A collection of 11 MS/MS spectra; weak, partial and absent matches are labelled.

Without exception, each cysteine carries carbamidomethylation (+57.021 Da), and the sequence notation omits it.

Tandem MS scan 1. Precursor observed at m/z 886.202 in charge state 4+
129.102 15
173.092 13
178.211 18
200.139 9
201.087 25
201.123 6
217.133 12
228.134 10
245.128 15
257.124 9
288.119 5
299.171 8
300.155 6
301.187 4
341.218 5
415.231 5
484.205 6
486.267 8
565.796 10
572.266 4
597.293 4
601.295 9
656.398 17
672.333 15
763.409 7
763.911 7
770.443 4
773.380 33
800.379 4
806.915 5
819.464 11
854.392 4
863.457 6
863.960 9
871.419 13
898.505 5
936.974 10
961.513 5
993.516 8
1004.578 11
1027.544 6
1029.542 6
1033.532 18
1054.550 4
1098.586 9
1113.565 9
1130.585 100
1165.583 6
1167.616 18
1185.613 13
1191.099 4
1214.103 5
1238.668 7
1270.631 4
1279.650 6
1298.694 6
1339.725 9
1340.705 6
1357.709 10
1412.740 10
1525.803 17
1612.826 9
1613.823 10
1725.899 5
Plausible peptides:
1. AEVSDIANAILNGTDAIM(ox)LSGETAYGKYPIEAVK picked at isotope +1 (75%)
2. AEVSDIANAILN(deam)GTDAIM(ox)LSGETAYGKYPIEAVK (15%)
Annotation for the first candidate:
129.102 15 y1-H2O
173.092 13 a2
178.211 18 ?
200.139 9 ?
201.087 25 b2
201.123 6 ?
217.133 12 ?
228.134 10 ?
245.128 15 ?
257.124 9 int. ANA
288.119 5 int. TDA
299.171 8 int. IAN
300.155 6 b3
301.187 4 ?
341.218 5 int. ILN
415.231 5 ?
484.205 6 b5-H2O
486.267 8 ?
565.796 10 ?
572.266 4 ?
597.293 4 b6-H2O
601.295 9 ?
656.398 17 y6
672.333 15 ?
763.409 7 ?
763.911 7 ?
770.443 4 ?
773.380 33 ?
800.379 4 b8
806.915 5 y15(2+)
819.464 11 y7
854.392 4 b9-NH3
863.457 6 y16(2+)
863.960 9 y16(2+) 13C
871.419 13 b9
898.505 5 ?
936.974 10 y17(2+)
961.513 5 y18-CH4SO(2+)
993.516 8 y18(2+)
1004.578 11 y9
1027.544 6 ?
1029.542 6 ?
1033.532 18 ?
1054.550 4 ?
1098.586 9 ?
1113.565 9 ?
1130.585 100 ?
1165.583 6 y22(2+)
1167.616 18 ?
1185.613 13 ?
1191.099 4 ?
1214.103 5 y23-NH3(2+)
1238.668 7 y11
1270.631 4 y24-NH3(2+)
1279.650 6 ?
1298.694 6 ?
1339.725 9 y12
1340.705 6 ?
1357.709 10 ?
1412.740 10 ?
1525.803 17 y14
1612.826 9 y15
1613.823 10 y15 13C
1725.899 5 y16

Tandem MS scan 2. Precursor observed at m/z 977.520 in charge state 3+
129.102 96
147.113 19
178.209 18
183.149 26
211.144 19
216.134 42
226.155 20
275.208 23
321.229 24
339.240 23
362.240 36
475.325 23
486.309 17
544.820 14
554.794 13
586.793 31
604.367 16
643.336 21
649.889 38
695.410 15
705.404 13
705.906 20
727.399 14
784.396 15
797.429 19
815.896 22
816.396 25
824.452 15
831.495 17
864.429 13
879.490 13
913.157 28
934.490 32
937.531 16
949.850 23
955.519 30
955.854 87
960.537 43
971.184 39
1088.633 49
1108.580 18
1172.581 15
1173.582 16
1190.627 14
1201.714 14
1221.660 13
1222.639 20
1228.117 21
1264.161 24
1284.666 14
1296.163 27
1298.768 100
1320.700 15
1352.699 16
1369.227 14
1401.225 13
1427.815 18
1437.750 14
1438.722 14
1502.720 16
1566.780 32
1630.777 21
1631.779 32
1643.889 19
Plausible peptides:
1. KPLFSSHM(ox)LDLSEEPIKENIEISKK picked at isotope +2 (99%)
Calculated monoisotopic mass: 2927.5314 Da
Intensity explained: 74%
Cleavages seen: 17 of 24
Residues the ladder does not order: K1-P2, S5-H7, M8-D10, S12-E13, N19-I20
Annotation:
129.102 96 y1-H2O
147.113 19 y1
178.209 18 ?
183.149 26 int. PL-CO
211.144 19 int. PL
216.134 42 int. SK
226.155 20 b2
275.208 23 y2
321.229 24 b3-H2O
339.240 23 b3
362.240 36 y3
475.325 23 y4
486.309 17 b4
544.820 14 y9(2+)
554.794 13 ?
586.793 31 b10(2+)
604.367 16 y5
643.336 21 b11(2+)
649.889 38 y11(2+)
695.410 15 int. PIKENI
705.404 13 y12-H2O(2+)
705.906 20 y12-H2O(2+) 13C
727.399 14 ?
784.396 15 ?
797.429 19 b7
815.896 22 b14(2+)
816.396 25 b14(2+) 13C
824.452 15 ?
831.495 17 y7
864.429 13 ?
879.490 13 ?
913.157 28 ?
934.490 32 ?
937.531 16 ?
949.850 23 ?
955.519 30 precursor-CH4SO(3+)
955.854 87 precursor-CH4SO(3+) 13C
960.537 43 y8
971.184 39 precursor-NH3(3+)
1088.633 49 y9
1108.580 18 b10-CH4SO
1172.581 15 b10
1173.582 16 b10 13C
1190.627 14 ?
1201.714 14 y10
1221.660 13 b11-CH4SO
1222.639 20 ?
1228.117 21 ?
1264.161 24 ?
1284.666 14 ?
1296.163 27 ?
1298.768 100 y11
1320.700 15 ?
1352.699 16 ?
1369.227 14 ?
1401.225 13 ?
1427.815 18 y12
1437.750 14 b13-CH4SO
1438.722 14 ?
1502.720 16 ?
1566.780 32 b14-CH4SO
1630.777 21 b14
1631.779 32 b14 13C
1643.889 19 y14

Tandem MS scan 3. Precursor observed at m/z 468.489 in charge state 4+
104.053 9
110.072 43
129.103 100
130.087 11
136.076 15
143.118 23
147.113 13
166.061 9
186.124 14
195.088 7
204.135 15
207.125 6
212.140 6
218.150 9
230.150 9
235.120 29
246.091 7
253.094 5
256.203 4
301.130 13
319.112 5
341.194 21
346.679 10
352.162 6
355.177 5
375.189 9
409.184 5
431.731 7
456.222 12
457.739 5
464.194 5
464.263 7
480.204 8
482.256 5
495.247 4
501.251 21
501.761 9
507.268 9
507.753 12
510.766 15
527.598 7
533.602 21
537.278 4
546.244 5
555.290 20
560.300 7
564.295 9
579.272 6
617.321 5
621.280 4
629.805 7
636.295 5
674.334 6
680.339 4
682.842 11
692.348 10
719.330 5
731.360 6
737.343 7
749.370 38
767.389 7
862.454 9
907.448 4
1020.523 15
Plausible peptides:
1. (ac)-TKPHMNVGTIGHVDHGK picked at isotope +1 (98%)
Calculated monoisotopic mass: 1868.9316 Da
Intensity explained: 74%
Cleavages seen: 15 of 16
Residues the ladder does not order: T1-K2
Annotation:
104.053 9 M immonium
110.072 43 H immonium
129.103 100 y1-H2O
130.087 11 y1-NH3
136.076 15 ?
143.118 23 ?
147.113 13 y1
166.061 9 ?
186.124 14 y2-H2O
195.088 7 int. GH
204.135 15 y2
207.125 6 int. PH-CO
212.140 6 ?
218.150 9 ?
230.150 9 ?
235.120 29 int. PH
246.091 7 int. MN
253.094 5 int. DH
256.203 4 ?
301.130 13 ?
319.112 5 ?
341.194 21 y3
346.679 10 y6(2+)
352.162 6 int. HVD
355.177 5 ?
375.189 9 y7(2+)
409.184 5 int. GHVD
431.731 7 y8(2+)
456.222 12 y4
457.739 5 ?
464.194 5 ?
464.263 7 ?
480.204 8 int. PHMN
482.256 5 y9(2+)
495.247 4 ?
501.251 21 y14(3+)
501.761 9 y10-H2O(2+)
507.268 9 ?
507.753 12 ?
510.766 15 y10(2+)
527.598 7 ?
533.602 21 y15(3+)
537.278 4 y5-H2O
546.244 5 ?
555.290 20 y5
560.300 7 y11(2+)
564.295 9 ?
579.272 6 int. PHMNV
617.321 5 y12(2+)
621.280 4 ?
629.805 7 ?
636.295 5 int. PHMNVG
674.334 6 y6-H2O
680.339 4 ?
682.842 11 y13(2+)
692.348 10 y6
719.330 5 ?
731.360 6 y7-H2O
737.343 7 ?
749.370 38 y7
767.389 7 ?
862.454 9 y8
907.448 4 b8
1020.523 15 y10

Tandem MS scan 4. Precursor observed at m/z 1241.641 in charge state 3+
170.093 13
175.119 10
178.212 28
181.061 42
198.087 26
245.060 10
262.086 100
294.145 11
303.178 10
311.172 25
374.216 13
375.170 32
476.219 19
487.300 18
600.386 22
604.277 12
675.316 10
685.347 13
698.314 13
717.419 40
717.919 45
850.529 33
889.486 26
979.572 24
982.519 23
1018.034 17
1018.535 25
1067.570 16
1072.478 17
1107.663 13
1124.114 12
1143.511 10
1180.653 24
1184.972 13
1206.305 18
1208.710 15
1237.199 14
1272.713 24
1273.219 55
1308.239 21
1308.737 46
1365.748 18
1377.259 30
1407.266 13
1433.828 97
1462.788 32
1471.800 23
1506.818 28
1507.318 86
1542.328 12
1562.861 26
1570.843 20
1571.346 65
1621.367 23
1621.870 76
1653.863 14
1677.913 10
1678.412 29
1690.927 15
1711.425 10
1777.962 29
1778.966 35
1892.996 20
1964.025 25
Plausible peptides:
1. (ac)-NM(ox)ITGAAQM(ox)DAAILLVAADSGAEPQTKEHLLLAQR picked at isotope +1 (85%)
Calculated monoisotopic mass: 3720.8815 Da
Intensity explained: 48%
Cleavages seen: 23 of 34
Residues the ladder does not order: N1-M9, G21-A22, P24-Q25, H29-L30
Annotation:
170.093 13 ?
175.119 10 y1
178.212 28 ?
181.061 42 ?
198.087 26 ?
245.060 10 ?
262.086 100 ?
294.145 11 ?
303.178 10 y2
311.172 25 ?
374.216 13 y3
375.170 32 ?
476.219 19 ?
487.300 18 y4
600.386 22 y5
604.277 12 ?
675.316 10 ?
685.347 13 ?
698.314 13 ?
717.419 40 y12(2+)
717.919 45 y12(2+) 13C
850.529 33 y7
889.486 26 y16(2+)
979.572 24 y8
982.519 23 y18(2+)
1018.034 17 y19(2+)
1018.535 25 y19(2+) 13C
1067.570 16 y20(2+)
1072.478 17 ?
1107.663 13 y9
1124.114 12 y21(2+)
1143.511 10 ?
1180.653 24 y22(2+)
1184.972 13 ?
1206.305 18 ?
1208.710 15 y10
1237.199 14 y23(2+)
1272.713 24 y24(2+)
1273.219 55 y24(2+) 13C
1308.239 21 y25(2+)
1308.737 46 y25(2+) 13C
1365.748 18 y26(2+)
1377.259 30 ?
1407.266 13 ?
1433.828 97 y12
1462.788 32 ?
1471.800 23 ?
1506.818 28 ?
1507.318 86 ?
1542.328 12 ?
1562.861 26 y13
1570.843 20 ?
1571.346 65 ?
1621.367 23 ?
1621.870 76 ?
1653.863 14 ?
1677.913 10 ?
1678.412 29 ?
1690.927 15 y15
1711.425 10 ?
1777.962 29 y16
1778.966 35 y16 13C
1892.996 20 y17
1964.025 25 y18

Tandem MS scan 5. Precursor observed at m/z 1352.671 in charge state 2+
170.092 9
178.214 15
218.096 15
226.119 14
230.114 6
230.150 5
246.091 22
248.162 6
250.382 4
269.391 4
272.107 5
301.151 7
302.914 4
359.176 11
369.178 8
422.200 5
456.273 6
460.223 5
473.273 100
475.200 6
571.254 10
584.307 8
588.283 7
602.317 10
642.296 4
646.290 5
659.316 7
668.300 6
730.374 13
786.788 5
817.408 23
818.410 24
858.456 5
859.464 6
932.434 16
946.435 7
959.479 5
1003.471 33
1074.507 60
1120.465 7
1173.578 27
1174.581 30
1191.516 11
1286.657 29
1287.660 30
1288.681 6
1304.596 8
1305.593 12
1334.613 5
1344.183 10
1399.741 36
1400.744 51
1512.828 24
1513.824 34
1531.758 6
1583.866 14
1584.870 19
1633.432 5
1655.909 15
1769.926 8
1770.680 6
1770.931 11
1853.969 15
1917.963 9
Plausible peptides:
1. NMITGAAQM(ox)DAAILLVAADSGAEPQTK picked at isotope +1 (99%)
Calculated monoisotopic mass: 2702.3255 Da
Intensity explained: 81%
Cleavages seen: 19 of 26
Residues the ladder does not order: N1-M2, G5-A6, Q8-M9, D10-A11, G21-A22, P24-Q25, T26-K27
Annotation:
170.092 9 ?
178.214 15 ?
218.096 15 a2
226.119 14 int. PQ
230.114 6 int. QT
230.150 5 y2-H2O
246.091 22 b2
248.162 6 y2
250.382 4 ?
269.391 4 ?
272.107 5 ?
301.151 7 int. TGAA
302.914 4 ?
359.176 11 b3
369.178 8 ?
422.200 5 ?
456.273 6 ?
460.223 5 b4
473.273 100 y4
475.200 6 ?
571.254 10 b6-NH3
584.307 8 y5-H2O
588.283 7 b6
602.317 10 y5
642.296 4 b7-NH3
646.290 5 ?
659.316 7 b7
668.300 6 ?
730.374 13 y7
786.788 5 ?
817.408 23 y8
818.410 24 y8 13C
858.456 5 ?
859.464 6 ?
932.434 16 y9
946.435 7 ?
959.479 5 ?
1003.471 33 y10
1074.507 60 y11
1120.465 7 ?
1173.578 27 y12
1174.581 30 y12 13C
1191.516 11 b12
1286.657 29 y13
1287.660 30 y13 13C
1288.681 6 y13 13C2
1304.596 8 b13
1305.593 12 b13 13C
1334.613 5 ?
1344.183 10 ?
1399.741 36 y14
1400.744 51 y14 13C
1512.828 24 y15
1513.824 34 y15 13C
1531.758 6 ?
1583.866 14 y16
1584.870 19 y16 13C
1633.432 5 ?
1655.909 15 ?
1769.926 8 y18
1770.680 6 ?
1770.931 11 y18 13C
1853.969 15 ?
1917.963 9 ?

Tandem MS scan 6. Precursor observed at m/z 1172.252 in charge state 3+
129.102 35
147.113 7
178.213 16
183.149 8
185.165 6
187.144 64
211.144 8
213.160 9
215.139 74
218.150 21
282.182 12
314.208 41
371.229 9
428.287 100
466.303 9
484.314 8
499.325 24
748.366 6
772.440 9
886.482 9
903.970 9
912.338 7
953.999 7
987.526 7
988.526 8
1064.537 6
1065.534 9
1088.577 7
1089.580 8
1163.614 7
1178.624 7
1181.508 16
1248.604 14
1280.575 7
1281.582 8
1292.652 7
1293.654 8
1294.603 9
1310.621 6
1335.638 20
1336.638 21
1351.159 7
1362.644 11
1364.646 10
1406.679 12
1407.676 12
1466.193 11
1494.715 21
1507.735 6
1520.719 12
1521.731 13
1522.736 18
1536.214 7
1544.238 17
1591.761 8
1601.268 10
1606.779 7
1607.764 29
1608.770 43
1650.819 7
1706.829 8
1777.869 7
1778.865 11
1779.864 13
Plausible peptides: unidentified

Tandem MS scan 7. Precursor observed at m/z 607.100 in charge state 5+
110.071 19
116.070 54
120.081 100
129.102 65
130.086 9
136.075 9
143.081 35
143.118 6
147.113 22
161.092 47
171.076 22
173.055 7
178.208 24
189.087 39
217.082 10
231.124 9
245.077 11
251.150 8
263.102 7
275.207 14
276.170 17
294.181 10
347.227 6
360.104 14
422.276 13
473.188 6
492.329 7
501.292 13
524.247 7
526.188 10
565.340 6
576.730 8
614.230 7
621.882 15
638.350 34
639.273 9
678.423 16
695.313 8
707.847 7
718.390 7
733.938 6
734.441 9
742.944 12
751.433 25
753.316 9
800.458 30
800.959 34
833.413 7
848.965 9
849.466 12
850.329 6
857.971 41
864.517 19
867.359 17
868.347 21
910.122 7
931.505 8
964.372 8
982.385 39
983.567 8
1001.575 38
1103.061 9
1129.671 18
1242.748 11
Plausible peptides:
1. STN(deam)GDTHLGGDNFDDEIIKHLISEFKK (90%)
Calculated monoisotopic mass: 3030.4571 Da
Intensity explained: 72%
Cleavages seen: 17 of 26
Residues the ladder does not order: S1-T2, G4-L8, G9-N12, S23-E24
Annotation:
110.071 19 H immonium
116.070 54 ?
120.081 100 F immonium
129.102 65 y1-H2O
130.086 9 y1-NH3
136.075 9 ?
143.081 35 ?
143.118 6 ?
147.113 22 y1
161.092 47 a2
171.076 22 b2-H2O
173.055 7 int. N(deam)G
178.208 24 ?
189.087 39 b2
217.082 10 int. TN(deam)
231.124 9 ?
245.077 11 int. DE
251.150 8 y6(3+)
263.102 7 int. FD
275.207 14 y2
276.170 17 int. FK
294.181 10 ?
347.227 6 ?
360.104 14 int. DDE
422.276 13 y3
473.188 6 int. DDEI
492.329 7 int. IIKH
501.292 13 y8(2+)
524.247 7 ?
526.188 10 ?
565.340 6 y9(2+)
576.730 8 b12-H2O(2+)
614.230 7 ?
621.882 15 y10(2+)
638.350 34 y5
639.273 9 ?
678.423 16 y11(2+)
695.313 8 ?
707.847 7 ?
718.390 7 ?
733.938 6 y12-H2O(2+)
734.441 9 y12-H2O(2+) 13C
742.944 12 y12(2+)
751.433 25 y6
753.316 9 ?
800.458 30 y13(2+)
800.959 34 y13(2+) 13C
833.413 7 ?
848.965 9 y14-H2O(2+)
849.466 12 y14-H2O(2+) 13C
850.329 6 ?
857.971 41 y14(2+)
864.517 19 y7
867.359 17 ?
868.347 21 ?
910.122 7 y24(3+)
931.505 8 y15(2+)
964.372 8 ?
982.385 39 ?
983.567 8 y8-H2O
1001.575 38 y8
1103.061 9 y19(2+)
1129.671 18 y9
1242.748 11 y10

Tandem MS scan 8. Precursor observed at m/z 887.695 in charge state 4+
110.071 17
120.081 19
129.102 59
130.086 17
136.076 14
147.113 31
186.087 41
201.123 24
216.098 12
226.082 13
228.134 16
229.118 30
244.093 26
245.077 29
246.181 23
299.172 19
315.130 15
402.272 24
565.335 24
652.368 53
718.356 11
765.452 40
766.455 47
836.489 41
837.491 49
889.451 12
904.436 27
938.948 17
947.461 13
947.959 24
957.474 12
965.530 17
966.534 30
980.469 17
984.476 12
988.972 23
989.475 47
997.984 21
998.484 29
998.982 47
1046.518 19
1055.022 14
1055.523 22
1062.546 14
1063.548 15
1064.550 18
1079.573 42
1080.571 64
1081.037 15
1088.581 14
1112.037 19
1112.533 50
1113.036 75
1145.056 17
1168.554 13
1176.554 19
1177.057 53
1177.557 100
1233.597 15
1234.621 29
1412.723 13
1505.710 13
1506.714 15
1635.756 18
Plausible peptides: no peptide assigned

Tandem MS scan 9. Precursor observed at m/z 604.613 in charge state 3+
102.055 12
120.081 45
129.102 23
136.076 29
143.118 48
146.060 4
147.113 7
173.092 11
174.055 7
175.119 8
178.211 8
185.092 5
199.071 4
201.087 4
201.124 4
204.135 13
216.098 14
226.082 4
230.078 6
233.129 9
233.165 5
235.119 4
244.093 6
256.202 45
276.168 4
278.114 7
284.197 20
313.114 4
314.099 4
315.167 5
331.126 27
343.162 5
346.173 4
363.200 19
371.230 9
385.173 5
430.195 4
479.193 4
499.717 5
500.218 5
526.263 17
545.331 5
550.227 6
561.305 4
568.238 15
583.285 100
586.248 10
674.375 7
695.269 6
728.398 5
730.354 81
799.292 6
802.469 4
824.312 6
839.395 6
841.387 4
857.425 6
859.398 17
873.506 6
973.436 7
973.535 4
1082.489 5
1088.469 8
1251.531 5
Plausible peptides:
1. (ac)-ILSW(ox)YDNEFGYSTR picked at isotope +3 (99%)
Calculated monoisotopic mass: 1807.8053 Da
Intensity explained: 49%
Cleavages seen: 10 of 13
Residues the ladder does not order: I1-W4
Annotation:
102.055 12 E immonium
120.081 45 F immonium
129.102 23 ?
136.076 29 Y immonium
143.118 48 ?
146.060 4 ?
147.113 7 ?
173.092 11 ?
174.055 7 ?
175.119 8 y1
178.211 8 ?
185.092 5 ?
199.071 4 ?
201.087 4 ?
201.124 4 int. LS
204.135 13 ?
216.098 14 int. NE-CO
226.082 4 int. NE-H2O
230.078 6 int. DN
233.129 9 ?
233.165 5 ?
235.119 4 ?
244.093 6 int. NE
256.202 45 ?
276.168 4 y2
278.114 7 ?
284.197 20 ?
313.114 4 ?
314.099 4 ?
315.167 5 ?
331.126 27 ?
343.162 5 ?
346.173 4 y3-NH3
363.200 19 y3
371.230 9 ?
385.173 5 ?
430.195 4 ?
479.193 4 ?
499.717 5 ?
500.218 5 ?
526.263 17 y4
545.331 5 ?
550.227 6 ?
561.305 4 ?
568.238 15 ?
583.285 100 y5
586.248 10 ?
674.375 7 ?
695.269 6 ?
728.398 5 ?
730.354 81 y6
799.292 6 ?
802.469 4 ?
824.312 6 ?
839.395 6 ?
841.387 4 y7-H2O
857.425 6 ?
859.398 17 y7
873.506 6 ?
973.436 7 y8
973.535 4 ?
1082.489 5 ?
1088.469 8 y9
1251.531 5 y10

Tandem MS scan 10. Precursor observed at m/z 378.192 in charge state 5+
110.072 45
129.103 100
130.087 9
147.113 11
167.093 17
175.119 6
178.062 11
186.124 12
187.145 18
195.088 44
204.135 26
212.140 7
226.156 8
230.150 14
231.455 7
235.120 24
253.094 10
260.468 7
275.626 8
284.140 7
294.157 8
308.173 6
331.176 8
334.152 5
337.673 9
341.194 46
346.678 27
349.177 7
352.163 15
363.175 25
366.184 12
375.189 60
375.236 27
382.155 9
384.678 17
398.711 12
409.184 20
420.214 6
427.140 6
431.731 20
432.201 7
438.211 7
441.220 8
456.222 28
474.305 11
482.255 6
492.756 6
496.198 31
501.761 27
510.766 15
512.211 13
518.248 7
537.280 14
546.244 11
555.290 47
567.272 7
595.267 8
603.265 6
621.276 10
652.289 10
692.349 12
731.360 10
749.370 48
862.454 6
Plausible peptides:
1. (ac)-TKPHM(ox)NVGTIGHVDHGK picked at isotope +1 (50%)
2. (ac)-TKPHM(ox)N(deam)VGTIGHVDHGK (35%)
Annotation for the first candidate:
110.072 45 H immonium
129.103 100 y1-H2O
130.087 9 y1-NH3
147.113 11 y1
167.093 17 int. GH-CO
175.119 6 ?
178.062 11 ?
186.124 12 y2-H2O
187.145 18 ?
195.088 44 int. GH
204.135 26 y2
212.140 7 ?
226.156 8 int. KP
230.150 14 ?
231.455 7 y6(3+)
235.120 24 int. PH
253.094 10 int. DH
260.468 7 ?
275.626 8 ?
284.140 7 ?
294.157 8 int. GHV
308.173 6 int. IGH
331.176 8 ?
334.152 5 ?
337.673 9 y6-H2O(2+)
341.194 46 y3
346.678 27 y6(2+)
349.177 7 ?
352.163 15 int. HVD
363.175 25 ?
366.184 12 y7-H2O(2+)
375.189 60 y7(2+)
375.236 27 ?
382.155 9 int. PHM(ox)
384.678 17 ?
398.711 12 ?
409.184 20 int. GHVD
420.214 6 ?
427.140 6 ?
431.731 20 y8(2+)
432.201 7 ?
438.211 7 y4-H2O
441.220 8 ?
456.222 28 y4
474.305 11 ?
482.255 6 y9(2+)
492.756 6 ?
496.198 31 int. PHM(ox)N
501.761 27 y10-H2O(2+)
510.766 15 y10(2+)
512.211 13 ?
518.248 7 ?
537.280 14 y5-H2O
546.244 11 ?
555.290 47 y5
567.272 7 ?
595.267 8 int. PHM(ox)NV
603.265 6 ?
621.276 10 ?
652.289 10 int. PHM(ox)NVG
692.349 12 y6
731.360 10 y7-H2O
749.370 48 y7
862.454 6 y8

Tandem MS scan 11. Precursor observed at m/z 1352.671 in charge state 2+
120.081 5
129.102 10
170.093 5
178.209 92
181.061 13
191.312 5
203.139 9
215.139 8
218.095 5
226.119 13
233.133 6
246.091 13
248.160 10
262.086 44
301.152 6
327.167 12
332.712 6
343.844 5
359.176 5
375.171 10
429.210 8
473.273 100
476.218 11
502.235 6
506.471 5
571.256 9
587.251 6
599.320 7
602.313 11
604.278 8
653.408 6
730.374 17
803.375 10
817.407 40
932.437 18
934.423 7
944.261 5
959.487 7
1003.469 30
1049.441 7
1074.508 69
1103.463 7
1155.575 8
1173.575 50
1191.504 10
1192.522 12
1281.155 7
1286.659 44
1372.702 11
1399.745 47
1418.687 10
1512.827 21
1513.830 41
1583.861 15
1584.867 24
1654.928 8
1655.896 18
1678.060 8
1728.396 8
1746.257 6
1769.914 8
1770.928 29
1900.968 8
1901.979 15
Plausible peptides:
1. NM(ox)ITGAAQMDAAILLVAADSGAEPQTK picked at isotope +1 (99%)
Calculated monoisotopic mass: 2702.3255 Da
Intensity explained: 72%
Cleavages seen: 20 of 26
Residues the ladder does not order: N1-M2, G5-A6, A7-Q8, G21-A22, P24-Q25, T26-K27
Annotation:
120.081 5 ?
129.102 10 y1-H2O
170.093 5 ?
178.209 92 ?
181.061 13 ?
191.312 5 ?
203.139 9 ?
215.139 8 int. IT
218.095 5 ?
226.119 13 int. PQ
233.133 6 ?
246.091 13 ?
248.160 10 y2
262.086 44 b2
301.152 6 int. TGAA
327.167 12 int. PQT
332.712 6 ?
343.844 5 ?
359.176 5 ?
375.171 10 b3
429.210 8 ?
473.273 100 y4
476.218 11 b4
502.235 6 ?
506.471 5 ?
571.256 9 ?
587.251 6 b6-NH3
599.320 7 ?
602.313 11 y5
604.278 8 b6
653.408 6 ?
730.374 17 y7
803.375 10 b8
817.407 40 y8
932.437 18 y9
934.423 7 b9
944.261 5 ?
959.487 7 ?
1003.469 30 y10
1049.441 7 b10
1074.508 69 y11
1103.463 7 b11-NH3
1155.575 8 y12-H2O
1173.575 50 y12
1191.504 10 b12
1192.522 12 b12 13C
1281.155 7 ?
1286.659 44 y13
1372.702 11 ?
1399.745 47 y14
1418.687 10 ?
1512.827 21 y15
1513.830 41 y15 13C
1583.861 15 y16
1584.867 24 y16 13C
1654.928 8 ?
1655.896 18 ?
1678.060 8 ?
1728.396 8 ?
1746.257 6 ?
1769.914 8 y18
1770.928 29 y18 13C
1900.968 8 y19
1901.979 15 y19 13C

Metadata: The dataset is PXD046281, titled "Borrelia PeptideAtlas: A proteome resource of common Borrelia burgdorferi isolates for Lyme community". Sample source (organism): Borreliella burgdorferi. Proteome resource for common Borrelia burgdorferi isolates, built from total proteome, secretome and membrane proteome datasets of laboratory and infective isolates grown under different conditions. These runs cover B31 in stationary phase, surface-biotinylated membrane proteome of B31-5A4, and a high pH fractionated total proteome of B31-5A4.